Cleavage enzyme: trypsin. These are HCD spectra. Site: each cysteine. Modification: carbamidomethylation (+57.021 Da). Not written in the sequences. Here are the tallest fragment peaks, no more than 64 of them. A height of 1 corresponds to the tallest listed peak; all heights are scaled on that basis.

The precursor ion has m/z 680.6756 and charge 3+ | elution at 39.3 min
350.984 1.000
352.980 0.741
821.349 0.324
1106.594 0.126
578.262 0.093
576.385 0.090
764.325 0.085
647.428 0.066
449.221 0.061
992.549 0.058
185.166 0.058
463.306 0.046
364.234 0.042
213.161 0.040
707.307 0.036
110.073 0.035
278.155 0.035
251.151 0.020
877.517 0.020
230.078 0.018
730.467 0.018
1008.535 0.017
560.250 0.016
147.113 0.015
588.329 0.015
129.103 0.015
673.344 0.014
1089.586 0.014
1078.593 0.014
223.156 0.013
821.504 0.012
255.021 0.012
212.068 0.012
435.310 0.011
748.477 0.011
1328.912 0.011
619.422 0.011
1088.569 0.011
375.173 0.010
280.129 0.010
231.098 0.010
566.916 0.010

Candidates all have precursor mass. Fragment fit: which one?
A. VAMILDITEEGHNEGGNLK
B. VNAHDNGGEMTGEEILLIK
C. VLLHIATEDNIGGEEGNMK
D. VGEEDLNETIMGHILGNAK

C, that is, VLLHIATEDNIGGEEGNMK. Per candidate, the matched b and y ions number 1 for A, 1 for B, 15 for C and 1 for D.

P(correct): 0.99
Assigned peaks:
147.113 → y1
278.155 → y2
449.221 → y4
578.262 → y5
707.307 → y6
764.325 → y7
821.349 → y8
213.161 → b2
463.306 → b4
576.385 → b5
647.428 → b6
748.477 → b7
877.517 → b8
992.549 → b9
1106.594 → b10
129.103 → y1-H2O
375.173 → y3-NH3
560.250 → y5-H2O
730.467 → b7-H2O
1088.569 → b10-H2O
185.166 → a2
435.310 → a4
1078.593 → a10
364.234 → internal LLH
110.073 → imm H